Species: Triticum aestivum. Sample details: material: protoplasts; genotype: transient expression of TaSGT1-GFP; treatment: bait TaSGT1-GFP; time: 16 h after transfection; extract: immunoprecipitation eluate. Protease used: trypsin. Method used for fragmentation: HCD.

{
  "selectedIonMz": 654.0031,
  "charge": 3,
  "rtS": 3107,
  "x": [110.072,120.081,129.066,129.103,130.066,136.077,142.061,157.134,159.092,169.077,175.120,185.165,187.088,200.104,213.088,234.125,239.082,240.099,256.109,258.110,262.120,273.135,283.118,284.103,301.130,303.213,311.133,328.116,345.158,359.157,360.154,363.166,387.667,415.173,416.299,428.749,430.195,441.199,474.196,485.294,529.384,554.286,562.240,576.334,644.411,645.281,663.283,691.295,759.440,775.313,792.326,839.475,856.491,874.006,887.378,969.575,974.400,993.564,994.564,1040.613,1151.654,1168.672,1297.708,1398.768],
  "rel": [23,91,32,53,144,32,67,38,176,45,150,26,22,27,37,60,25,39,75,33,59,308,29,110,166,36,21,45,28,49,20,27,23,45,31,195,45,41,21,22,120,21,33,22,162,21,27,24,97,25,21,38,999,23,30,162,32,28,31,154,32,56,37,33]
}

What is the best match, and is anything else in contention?
#1 NWNFTEQALPDDLIKR, 99%

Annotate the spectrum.
856.491	y7
273.135	a2
428.749	y7^2
159.092	immonium W
301.130	b2
644.411	y5
969.575	y8
1040.613	y9
175.120	y1
529.384	y4
284.103	b2-NH3
759.440	y6
120.081	immonium F
234.125	internal-NF-CO
262.120	internal-NF
1168.672	y10
359.157	internal-TEQ
415.173	b3
430.195	internal-TEQA
328.116	internal-PDD
441.199	internal-LPDD
240.099	internal-EQ-H2O
1297.708	y11
213.088	internal-PD
303.213	y2
258.110	internal-EQ
562.240	b4
1398.768	y12
1151.654	y10-NH3
974.400	b8-NH3
416.299	y3
283.118	b2-H2O
345.158	internal-NFT-H2O
200.104	internal-QA
363.166	internal-NFT
775.313	b6-NH3
485.294	y8^2
554.286	internal-PDDLI
792.326	b6
645.281	b5-H2O

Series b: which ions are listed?
b2, b3, b4 and b6.

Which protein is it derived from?
Lipoxygenase (LOC123123631, A0A3B6N2Z1), residues 597 to 612; number of other genes with the same peptide: 6.